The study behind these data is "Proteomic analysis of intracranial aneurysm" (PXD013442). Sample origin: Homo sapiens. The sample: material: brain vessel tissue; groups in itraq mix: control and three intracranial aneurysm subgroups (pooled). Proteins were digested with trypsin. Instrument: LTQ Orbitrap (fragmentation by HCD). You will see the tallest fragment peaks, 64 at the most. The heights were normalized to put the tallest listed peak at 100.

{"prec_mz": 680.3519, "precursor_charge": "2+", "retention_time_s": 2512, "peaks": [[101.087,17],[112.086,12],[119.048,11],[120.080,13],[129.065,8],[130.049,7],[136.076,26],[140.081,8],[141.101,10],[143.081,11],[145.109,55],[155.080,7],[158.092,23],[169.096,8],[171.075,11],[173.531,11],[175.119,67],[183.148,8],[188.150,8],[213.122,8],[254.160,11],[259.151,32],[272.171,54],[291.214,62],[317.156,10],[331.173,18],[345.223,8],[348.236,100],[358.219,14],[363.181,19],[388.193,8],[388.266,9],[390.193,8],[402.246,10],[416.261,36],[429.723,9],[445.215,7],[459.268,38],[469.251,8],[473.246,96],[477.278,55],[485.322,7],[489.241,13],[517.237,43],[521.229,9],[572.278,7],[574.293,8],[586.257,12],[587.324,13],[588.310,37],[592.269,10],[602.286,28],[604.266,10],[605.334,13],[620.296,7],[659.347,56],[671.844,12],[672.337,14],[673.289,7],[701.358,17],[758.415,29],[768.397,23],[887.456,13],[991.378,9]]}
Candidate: (itraq4)-NVDEVGGEALGR (0.99)
Modified residues: an iTRAQ 4-plex tag on the N-terminus; Chemical formula: C53[13C]3H94N17[15N]O21; Theoretical neutral mass: 1358.6912 Da; Explained intensity: 38%; Bond coverage: 8 of 11; Organism: Homo sapiens; Termini: one end was not made by the enzyme
Fragment ions: {"imm. R-NH3": 112.086, "tag ion": 145.109, "y1-NH3": 158.092, "y1": 175.119, "b1": 259.151, "y3": 345.223, "b2": 358.219, "y4": 416.261, "b3": 473.246, "a4": 574.293, "b4": 602.286, "y7": 659.347, "p-NH3^2": 671.844, "b5": 701.358, "y8": 758.415, "y9": 887.456}